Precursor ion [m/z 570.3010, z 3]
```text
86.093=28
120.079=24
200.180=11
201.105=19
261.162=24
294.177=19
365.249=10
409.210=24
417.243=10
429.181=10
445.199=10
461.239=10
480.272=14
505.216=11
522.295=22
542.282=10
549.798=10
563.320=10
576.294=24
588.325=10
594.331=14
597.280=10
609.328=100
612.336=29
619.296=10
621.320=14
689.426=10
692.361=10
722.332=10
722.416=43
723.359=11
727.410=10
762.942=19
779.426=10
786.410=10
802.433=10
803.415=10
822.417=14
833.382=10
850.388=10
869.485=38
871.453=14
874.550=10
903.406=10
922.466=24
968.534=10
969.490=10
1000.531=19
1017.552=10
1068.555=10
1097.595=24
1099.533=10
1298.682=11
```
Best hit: NSPLTVPMFLSLFSR
Probability: 90%
Modifications: none | Elemental formula: C79H125N19O21S | Precursor mass error: -12.1 ppm | Matched intensity: 40% | Bonds covered: 6 of 14 | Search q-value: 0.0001 | Measured neutral mass: 1707.881 Da
Peak identities:
* 522.295 = y4
* 609.328 = y5
* 722.416 = y6
* 869.485 = y7
* 1000.531 = y8
* 1097.595 = y9
* 612.336 = b6
* 594.331 = b6-H2O
* 692.361 = b7-NH3
* 822.417 = b8-H2O
* 969.490 = b9-H2O
* 120.079 = imm F

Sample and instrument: Species sampled: Homo sapiens. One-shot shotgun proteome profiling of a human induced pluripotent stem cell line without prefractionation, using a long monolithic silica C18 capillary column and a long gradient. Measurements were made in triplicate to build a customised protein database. Experimental condition: strain: 201B7 induced pluripotent stem cell line (passage 32); material: cell lysate tryptic digest. Protease used: trypsin. The experiment used TripleTOF 5600 as its mass spectrometer.